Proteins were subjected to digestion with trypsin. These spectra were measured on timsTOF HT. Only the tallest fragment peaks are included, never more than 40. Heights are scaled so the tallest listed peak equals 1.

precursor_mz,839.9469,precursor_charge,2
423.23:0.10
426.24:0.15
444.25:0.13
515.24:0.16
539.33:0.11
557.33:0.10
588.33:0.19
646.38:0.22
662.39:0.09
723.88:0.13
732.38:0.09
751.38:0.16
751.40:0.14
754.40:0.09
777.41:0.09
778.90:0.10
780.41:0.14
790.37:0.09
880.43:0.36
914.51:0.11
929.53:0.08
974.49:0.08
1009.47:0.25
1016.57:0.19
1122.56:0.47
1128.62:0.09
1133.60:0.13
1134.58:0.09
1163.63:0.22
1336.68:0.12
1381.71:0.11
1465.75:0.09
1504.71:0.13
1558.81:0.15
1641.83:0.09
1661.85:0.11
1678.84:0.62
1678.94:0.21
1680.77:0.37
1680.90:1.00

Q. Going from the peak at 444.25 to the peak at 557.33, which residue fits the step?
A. A gap of 113.08 fits leucine or isoleucine (L/I), residue mass 113.08.

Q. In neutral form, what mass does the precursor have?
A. From (m/z − 1.00728) × 2 we get 1677.879 Da.

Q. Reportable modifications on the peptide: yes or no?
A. None to report.

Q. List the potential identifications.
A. {"TLQTLLEEYQWVR": 0.99}

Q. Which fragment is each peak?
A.
mz,ion
588.33,y4
751.38,y5
880.43,y6
1009.47,y7
1122.56,y8
1336.68,y10
444.25,b4
557.33,b5
723.88,y11-H2O^2
780.41,y12-H2O^2
426.24,b4-H2O
539.33,b5-H2O

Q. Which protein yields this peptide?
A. DinB family protein (D1631_07605, A0A3M7TFP7), residues 101 to 113 (other genes whose proteins hold it: 1).

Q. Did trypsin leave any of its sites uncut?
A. Missed cleavages: none.

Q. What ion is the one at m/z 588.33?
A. The identity of the m/z 588.33 peak is y4: the last 4 residues (QWVR), charge 1+.